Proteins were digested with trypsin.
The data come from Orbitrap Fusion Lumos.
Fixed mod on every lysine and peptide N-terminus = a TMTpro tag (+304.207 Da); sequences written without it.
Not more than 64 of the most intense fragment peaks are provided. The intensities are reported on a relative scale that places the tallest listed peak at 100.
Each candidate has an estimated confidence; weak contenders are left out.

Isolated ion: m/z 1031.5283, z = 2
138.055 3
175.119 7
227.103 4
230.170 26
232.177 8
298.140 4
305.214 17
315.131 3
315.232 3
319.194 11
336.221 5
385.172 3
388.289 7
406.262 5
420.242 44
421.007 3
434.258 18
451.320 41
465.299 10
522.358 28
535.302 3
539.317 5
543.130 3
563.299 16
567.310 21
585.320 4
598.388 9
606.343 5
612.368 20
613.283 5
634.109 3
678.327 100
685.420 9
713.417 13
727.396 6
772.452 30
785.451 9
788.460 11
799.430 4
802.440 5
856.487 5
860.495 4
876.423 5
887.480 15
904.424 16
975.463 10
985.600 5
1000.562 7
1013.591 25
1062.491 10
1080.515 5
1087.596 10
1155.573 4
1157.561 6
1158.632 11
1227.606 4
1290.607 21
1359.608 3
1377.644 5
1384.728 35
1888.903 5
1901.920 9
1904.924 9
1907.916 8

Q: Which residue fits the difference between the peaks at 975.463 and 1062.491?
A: The step is 87.028; serine (S) has residue mass 87.032 and matches it.

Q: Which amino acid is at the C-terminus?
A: K = lysine.

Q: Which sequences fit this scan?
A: {"EEDPEASIDSYAK": 0.99}

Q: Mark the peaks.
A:
m/z 451.320: y1+
m/z 522.358: y2+
m/z 685.420: y3+
m/z 772.452: y4+
m/z 887.480: y5+
m/z 1000.562: y6+
m/z 1087.596: y7+
m/z 1158.632: y8+
m/z 1384.728: y10+
m/z 434.258: b1+
m/z 563.299: b2+
m/z 678.327: b3+
m/z 904.424: b5+
m/z 975.463: b6+
m/z 1062.491: b7+
m/z 1290.607: b9+
m/z 1377.644: b10+
m/z 1157.561: b8-H2O+
m/z 406.262: a1+
m/z 535.302: a2+
m/z 876.423: a5+
m/z 227.103: int PE
m/z 298.140: int PEA
m/z 385.172: int PEAS
m/z 613.283: int PEASID
m/z 305.214: cleaved tag

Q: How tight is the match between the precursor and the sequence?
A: The mass error is +1.0 ppm, as the calculated m/z is 1031.5272.

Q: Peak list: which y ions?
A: y1, y2, y3, y4, y5, y6, y7, y8 and y10.

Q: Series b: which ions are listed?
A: b1, b2, b3, b5, b6, b7, b9 and b10.

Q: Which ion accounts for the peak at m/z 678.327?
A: The m/z 678.327 peak is b3+, meaning the first 3 residues (EED), charge 1+.